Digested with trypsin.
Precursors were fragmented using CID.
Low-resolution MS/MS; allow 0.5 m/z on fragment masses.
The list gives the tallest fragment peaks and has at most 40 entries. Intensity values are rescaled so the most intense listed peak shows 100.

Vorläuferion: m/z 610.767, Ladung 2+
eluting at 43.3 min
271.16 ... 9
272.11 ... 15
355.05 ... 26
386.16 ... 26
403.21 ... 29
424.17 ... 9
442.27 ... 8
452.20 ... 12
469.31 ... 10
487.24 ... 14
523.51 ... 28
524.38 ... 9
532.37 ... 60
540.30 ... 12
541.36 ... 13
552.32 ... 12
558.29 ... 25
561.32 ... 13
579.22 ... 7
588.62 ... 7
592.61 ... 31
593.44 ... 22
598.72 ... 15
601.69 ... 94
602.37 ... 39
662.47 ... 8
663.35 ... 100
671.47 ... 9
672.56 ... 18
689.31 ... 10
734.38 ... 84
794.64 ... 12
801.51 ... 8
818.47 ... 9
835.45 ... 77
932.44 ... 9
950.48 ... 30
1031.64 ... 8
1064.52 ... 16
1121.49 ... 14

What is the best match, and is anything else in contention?
VGNDTAMEMSR[+10.0083] [99%]

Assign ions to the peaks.
663.35 y5; 601.69 p-H2O++; 734.38 y6; 835.45 y7; 532.37 y4; 950.48 y8; 403.21 y3; 386.16 b4; 558.29 b6; 1064.52 y9; 272.11 y2; 1121.49 y10; 487.24 b5; 541.36 b6-NH3; 561.32 y10++; 540.30 b6-H2O; 552.32 y10-H2O++; 469.31 b5-H2O; 689.31 b7; 932.44 b9-NH3 or y8-H2O; 818.47 b8; 271.16 b3; 801.51 b8-NH3

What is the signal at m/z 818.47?
mz=818.47; ion=b8; description=the first 8 residues (VGNDTAME), charge 1+

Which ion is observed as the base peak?
The ion at m/z 663.35 is y5, corresponding to the last 5 residues (MEMSR), charge 1+.

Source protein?
Cysteine synthase (cysK, P63870), residues 245 to 255.